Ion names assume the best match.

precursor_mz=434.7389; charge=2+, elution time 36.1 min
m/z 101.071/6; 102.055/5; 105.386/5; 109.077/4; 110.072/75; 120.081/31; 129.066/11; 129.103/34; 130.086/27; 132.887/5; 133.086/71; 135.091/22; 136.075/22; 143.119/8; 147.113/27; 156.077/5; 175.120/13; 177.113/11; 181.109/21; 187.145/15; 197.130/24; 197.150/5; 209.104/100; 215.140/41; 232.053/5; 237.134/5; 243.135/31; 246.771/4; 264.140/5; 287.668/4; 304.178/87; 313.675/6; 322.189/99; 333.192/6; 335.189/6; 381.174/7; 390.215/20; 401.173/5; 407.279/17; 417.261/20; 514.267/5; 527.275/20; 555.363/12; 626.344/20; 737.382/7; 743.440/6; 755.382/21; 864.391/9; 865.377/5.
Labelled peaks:
- 147.113: y_1
- 333.192: y_2
- 390.215: y_3
- 527.275: y_4
- 264.140: y_4^2
- 626.344: y_5
- 313.675: y_5^2
- 755.382: y_6
- 243.135: b_2
- 129.103: y_1-H2O
- 130.086: y_1-NH3
- 737.382: y_6-H2O
- 215.140: a_2
- 102.055: imm E
- 110.072: imm H
Sequence: LEVHGWK
Estimated probability: 99%
Precursor error: +3.4 ppm; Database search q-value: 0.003; Termini: one end was not made by the enzyme; Residues the ladder does not order: none

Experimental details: The material is from Saccharomyces cerevisiae. Sample details: material: mitochondria; genotype: wild type; method: Orbitrap Exploris 480, DDA positive mode. Proteolysis was carried out with trypsin. Fragment ions were generated by HCD.